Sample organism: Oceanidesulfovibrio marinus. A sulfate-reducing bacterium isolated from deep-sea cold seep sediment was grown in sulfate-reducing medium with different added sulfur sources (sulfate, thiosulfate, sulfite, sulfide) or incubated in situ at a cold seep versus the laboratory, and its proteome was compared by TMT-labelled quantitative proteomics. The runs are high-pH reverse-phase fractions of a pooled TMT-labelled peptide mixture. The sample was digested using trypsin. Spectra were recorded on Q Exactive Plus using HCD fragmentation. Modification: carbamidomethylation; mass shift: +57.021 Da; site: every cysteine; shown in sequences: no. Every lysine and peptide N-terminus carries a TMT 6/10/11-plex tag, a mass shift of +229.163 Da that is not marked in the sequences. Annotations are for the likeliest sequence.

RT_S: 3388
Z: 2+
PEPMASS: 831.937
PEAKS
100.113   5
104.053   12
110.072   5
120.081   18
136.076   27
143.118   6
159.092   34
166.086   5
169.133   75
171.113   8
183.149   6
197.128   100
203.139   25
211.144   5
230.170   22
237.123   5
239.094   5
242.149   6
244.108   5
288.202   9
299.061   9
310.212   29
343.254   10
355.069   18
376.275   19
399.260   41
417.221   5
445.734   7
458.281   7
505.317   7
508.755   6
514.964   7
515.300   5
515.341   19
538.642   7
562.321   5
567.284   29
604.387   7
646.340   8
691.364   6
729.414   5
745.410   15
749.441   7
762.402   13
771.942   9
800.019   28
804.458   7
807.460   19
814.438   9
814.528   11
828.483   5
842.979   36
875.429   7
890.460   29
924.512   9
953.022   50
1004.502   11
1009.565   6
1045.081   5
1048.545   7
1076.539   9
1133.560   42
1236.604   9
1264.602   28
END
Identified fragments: 203.139 = y2 +LA; 399.260 = y4 +PV; 343.254 = b1 +I; 691.364 = b4 +CST; 762.402 = b5 +A; 890.460 = b7 +AG; 1076.539 = b8 +W; 1133.560 = b9 +G; 1264.602 = b10 +M; 562.321 = a3; 1048.545 = a8; 1236.604 = a10; 310.212 = internal PVL; 104.053 = immonium M; 159.092 = immonium W; 230.170 = intact tag
Putative peptide: ICSTAAGWGMPVLA
ID confidence: 90%
Lower-ranked matches: -
Elemental formula: C71[13C]4H120N17[15N]O20S2
Calculated monoisotopic mass: 1661.8472 Da
Intensity explained: 32%
Cleavages seen: 8 of 13
Neutral mass: 1661.859 Da
Peptide ends: one end was not made by the enzyme
Residues whose order the peaks leave open: C2-T4, A6-G7, P11-V12, L13-A14